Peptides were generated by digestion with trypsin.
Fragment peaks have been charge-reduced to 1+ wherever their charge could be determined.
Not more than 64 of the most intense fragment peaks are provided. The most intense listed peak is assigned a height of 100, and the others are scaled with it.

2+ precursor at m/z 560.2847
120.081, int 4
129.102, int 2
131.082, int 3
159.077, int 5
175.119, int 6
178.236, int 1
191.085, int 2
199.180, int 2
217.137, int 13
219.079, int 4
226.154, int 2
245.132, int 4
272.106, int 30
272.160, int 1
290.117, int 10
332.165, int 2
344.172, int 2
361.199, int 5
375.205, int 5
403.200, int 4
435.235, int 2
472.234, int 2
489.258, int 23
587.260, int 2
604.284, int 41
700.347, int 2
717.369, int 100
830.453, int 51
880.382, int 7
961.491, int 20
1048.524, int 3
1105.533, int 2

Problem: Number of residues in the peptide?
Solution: 9 residues.

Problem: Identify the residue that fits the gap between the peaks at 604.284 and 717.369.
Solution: A difference of 113.085 is observed; it matches leucine or isoleucine (L/I), residue mass 113.084.

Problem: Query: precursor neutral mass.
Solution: 1118.555 Da, the result of (m/z minus 1.00728) times 2.

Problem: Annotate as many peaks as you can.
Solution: 175.119 = y1 +R | 361.199 = y2 +W | 489.258 = y3 +Q | 604.284 = y4 +D | 717.369 = y5 +L | 830.453 = y6 +I | 961.491 = y7 +M | 1048.524 = y8 +S | 159.077 = b2 +AS | 290.117 = b3 +M | 403.200 = b4 +I | 344.172 = y2-NH3 | 472.234 = y3-NH3 | 587.260 = y4-NH3 | 700.347 = y5-NH3 | 272.106 = b3-H2O | 131.082 = a2 | 375.205 = a4 | 191.085 = int SM-CO | 217.137 = int MI-CO | 219.079 = int SM | 245.132 = int MI | 332.165 = int SMI

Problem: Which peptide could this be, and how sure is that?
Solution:
#1 ASMILDQWR | confident

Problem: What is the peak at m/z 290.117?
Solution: At m/z 290.117 the ion is b3, which denotes the first 3 residues (ASM), charge 1+.